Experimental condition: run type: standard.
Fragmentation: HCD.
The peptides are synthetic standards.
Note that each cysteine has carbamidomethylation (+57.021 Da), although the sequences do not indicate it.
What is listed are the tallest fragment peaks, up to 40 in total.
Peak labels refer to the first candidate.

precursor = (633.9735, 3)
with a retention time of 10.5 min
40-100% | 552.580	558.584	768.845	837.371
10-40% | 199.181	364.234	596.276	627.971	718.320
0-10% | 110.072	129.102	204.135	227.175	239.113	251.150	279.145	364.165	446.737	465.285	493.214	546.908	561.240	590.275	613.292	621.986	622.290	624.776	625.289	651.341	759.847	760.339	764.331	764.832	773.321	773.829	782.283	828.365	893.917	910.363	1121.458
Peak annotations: 110.07 immonium H, 129.10 y1-H2O, 199.18 a2, 204.14 y2, 227.18 b2, 239.11 int. HT, 251.15 int. IH, 364.17 y3, 364.23 b3, 465.29 b4, 493.21 y4, 558.58 y14(3+), 561.24 y9(2+), 596.28 y15(3+), 625.29 y10(2+), 627.97 p-H2O(3+), 651.34 b6, 718.32 y12(2+), 759.85 y13-H2O(2+), 760.34 y13-NH3(2+), 768.85 y13(2+), 782.28 y6, 828.37 y14-H2O(2+), 837.37 y14(2+), 893.92 y15(2+), 910.36 y7, 1121.46 y9
Sequence: IIHTGEKPNKCEECGK (confidence 99%)
Mods: only the fixed ones
Monoisotopic mass: 1898.8979 Da
Explained intensity: 83%
Neutral mass: 1898.899 Da